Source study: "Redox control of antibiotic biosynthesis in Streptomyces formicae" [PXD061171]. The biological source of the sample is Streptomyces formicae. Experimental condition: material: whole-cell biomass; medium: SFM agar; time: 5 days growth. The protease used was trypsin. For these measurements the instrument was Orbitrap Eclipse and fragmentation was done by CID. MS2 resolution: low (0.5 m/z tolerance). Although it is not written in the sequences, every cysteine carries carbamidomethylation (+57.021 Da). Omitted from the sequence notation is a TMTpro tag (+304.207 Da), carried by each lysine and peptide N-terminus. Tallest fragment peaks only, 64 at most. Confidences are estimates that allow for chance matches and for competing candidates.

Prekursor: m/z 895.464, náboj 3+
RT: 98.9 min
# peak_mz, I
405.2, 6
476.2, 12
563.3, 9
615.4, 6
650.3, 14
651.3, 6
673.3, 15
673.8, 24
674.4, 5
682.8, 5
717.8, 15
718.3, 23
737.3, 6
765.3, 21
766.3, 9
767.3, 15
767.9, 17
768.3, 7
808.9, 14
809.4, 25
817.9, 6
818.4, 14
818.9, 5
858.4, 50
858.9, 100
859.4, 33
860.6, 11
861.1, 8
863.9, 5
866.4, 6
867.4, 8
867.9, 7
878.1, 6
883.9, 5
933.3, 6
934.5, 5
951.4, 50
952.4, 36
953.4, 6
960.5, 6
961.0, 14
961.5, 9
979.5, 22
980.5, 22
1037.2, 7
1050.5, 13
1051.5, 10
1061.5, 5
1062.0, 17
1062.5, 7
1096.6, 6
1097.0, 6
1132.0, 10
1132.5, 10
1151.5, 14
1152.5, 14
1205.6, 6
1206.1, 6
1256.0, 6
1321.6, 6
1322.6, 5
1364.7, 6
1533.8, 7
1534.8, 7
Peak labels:
405.2: y3
476.2: y4
563.3: y5
650.3: y6
765.3: y7
951.4: y8
1050.5: y9
1151.5: y10
1321.6: y12
737.3: b4
866.4: b5
979.5: b6
718.3: b11^2+
1533.8: b12
767.9: b12^2+
818.4: b13^2+
867.4: b14^2+
961.0: b15^2+
1062.0: b17^2+
933.3: y8-18
961.5: b6-18
808.9: b13-18^2+
858.4: b14-18^2+
651.3: y6 isotope
766.3: y7 isotope
952.4: y8 isotope
1051.5: y9 isotope
1322.6: y12 isotope
1534.8: b12 isotope
Best hit: EFGVELPSTVAVTVWDSSAETR, confident
PTMs: only the fixed ones; Elemental formula: C113[13C]7H187N27[15N]2O40; Cleavages seen: 13 of 21; Residues whose order the peaks leave open: E1-V4, P7-V10, E20-R22